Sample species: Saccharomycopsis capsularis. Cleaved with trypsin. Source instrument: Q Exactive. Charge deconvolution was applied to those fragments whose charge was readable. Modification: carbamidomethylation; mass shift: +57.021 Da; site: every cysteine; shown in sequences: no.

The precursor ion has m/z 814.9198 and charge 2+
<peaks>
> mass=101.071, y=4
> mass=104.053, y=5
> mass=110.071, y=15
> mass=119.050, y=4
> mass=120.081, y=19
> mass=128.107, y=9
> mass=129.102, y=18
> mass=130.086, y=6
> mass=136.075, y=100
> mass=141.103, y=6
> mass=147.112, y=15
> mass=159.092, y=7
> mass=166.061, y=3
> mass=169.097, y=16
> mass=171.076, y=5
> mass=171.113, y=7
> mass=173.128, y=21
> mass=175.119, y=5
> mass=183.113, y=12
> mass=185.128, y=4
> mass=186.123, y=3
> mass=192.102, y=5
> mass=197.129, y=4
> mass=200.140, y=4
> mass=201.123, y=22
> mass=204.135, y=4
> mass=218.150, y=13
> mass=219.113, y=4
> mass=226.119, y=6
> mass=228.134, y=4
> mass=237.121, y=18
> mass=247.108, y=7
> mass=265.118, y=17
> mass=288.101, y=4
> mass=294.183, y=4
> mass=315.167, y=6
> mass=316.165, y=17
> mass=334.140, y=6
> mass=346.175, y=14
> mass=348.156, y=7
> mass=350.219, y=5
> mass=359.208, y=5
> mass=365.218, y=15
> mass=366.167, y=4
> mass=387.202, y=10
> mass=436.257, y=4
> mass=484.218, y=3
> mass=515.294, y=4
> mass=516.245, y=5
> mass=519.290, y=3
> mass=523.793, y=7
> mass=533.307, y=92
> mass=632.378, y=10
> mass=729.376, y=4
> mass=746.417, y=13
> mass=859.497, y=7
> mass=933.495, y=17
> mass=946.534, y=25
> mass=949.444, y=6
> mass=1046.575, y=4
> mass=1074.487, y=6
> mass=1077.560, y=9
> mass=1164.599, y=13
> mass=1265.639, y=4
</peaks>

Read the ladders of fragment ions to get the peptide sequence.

Neutral precursor mass: 1627.825 Da, from m/z 814.9198 at charge 2+.

y series, C-terminal end first, starting from the mass of water plus a proton (19.018):
y1 147.112: +128.094 = K
y2 218.150: +71.038 = A
y3 365.218: +147.068 = F
y4 436.257: +71.039 = A
y5 533.307: +97.050 = P
y6 632.378: +99.071 = V
y7 746.417: +114.039 = N
y8 859.497: +113.080 = L/I
y9 946.534: +87.037 = S
y11 1164.599: +218.065 = a gap that fits A + M(+15.99), or M + S (order open)
From the last y ion to the whole peptide (MH+): 464.23 = an unresolved gap

From these steps alone: <gap 464.23><gap 218.065>SLNVPAFAK. Any L could be I.

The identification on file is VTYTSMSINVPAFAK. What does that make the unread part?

Gap 464.23 -> VTYT (464.227)
Gap 218.065 -> SM (218.073)
Its calculated mass is 1627.828 Da, and the precursor gives 1627.825.

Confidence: 0.99
Assigned peaks: 147.11 is y1 | 218.15 is y2 | 365.22 is y3 | 436.26 is y4 | 533.31 is y5 | 632.38 is y6 | 746.42 is y7 | 859.50 is y8 | 946.53 is y9 | 1164.60 is y11 | 201.12 is b2 | 129.10 is y1-H2O | 130.09 is y1-NH3 | 200.14 is y2-H2O | 183.11 is b2-H2O | 346.18 is b3-H2O | 173.13 is a2 | 141.10 is int. PA-CO | 169.10 is int. PA | 197.13 is int. VP | 219.11 is int. AF | 228.13 is int. IN | 237.12 is int. TY-CO | 247.11 is int. TY-H2O | 265.12 is int. TY | 315.17 is int. SIN | 316.17 is int. PAF | 348.16 is int. TYT-H2O | 366.17 is int. TYT | 387.20 is int. PAFA | 104.05 is M immonium | 120.08 is F immonium | 136.08 is Y immonium